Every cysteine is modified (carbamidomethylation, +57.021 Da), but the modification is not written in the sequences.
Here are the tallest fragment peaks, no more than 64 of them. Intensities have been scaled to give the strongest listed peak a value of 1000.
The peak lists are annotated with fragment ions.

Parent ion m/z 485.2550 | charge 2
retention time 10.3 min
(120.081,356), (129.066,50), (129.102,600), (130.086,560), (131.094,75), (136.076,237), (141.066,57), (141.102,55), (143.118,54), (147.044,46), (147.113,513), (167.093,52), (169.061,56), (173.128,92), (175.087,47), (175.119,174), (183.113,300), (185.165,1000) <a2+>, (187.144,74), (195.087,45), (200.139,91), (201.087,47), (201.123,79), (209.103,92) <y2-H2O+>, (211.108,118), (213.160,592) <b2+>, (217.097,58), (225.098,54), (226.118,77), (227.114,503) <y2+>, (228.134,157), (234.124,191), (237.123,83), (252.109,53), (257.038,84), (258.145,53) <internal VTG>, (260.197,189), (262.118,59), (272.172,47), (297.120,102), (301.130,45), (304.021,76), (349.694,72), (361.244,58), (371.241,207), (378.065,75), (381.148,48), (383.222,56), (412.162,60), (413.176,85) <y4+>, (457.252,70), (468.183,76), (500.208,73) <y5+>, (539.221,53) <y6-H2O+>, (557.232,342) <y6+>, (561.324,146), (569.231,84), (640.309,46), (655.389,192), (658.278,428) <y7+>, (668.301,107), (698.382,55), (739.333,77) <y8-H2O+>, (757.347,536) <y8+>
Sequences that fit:
  LVVTGSGEHA (prob. 0.99)
PTMs: none; Chemical formula: C41H68N12O15; Theoretical neutral mass: 968.4927 Da; Protein: Transducin-like enhancer protein 6 (TLE6, Q9H808); Location: 556-565; Observed mass: 968.495 Da

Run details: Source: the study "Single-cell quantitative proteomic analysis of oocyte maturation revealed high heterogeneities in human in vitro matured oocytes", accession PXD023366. Biological source: Homo sapiens. The sample: material: oocyte (single cell); time: germinal vesicle stage; treatment: none (immature). Enzymatic digestion was performed using trypsin. The peptide ions were fragmented by HCD; the mass spectrometer was Q Exactive HF.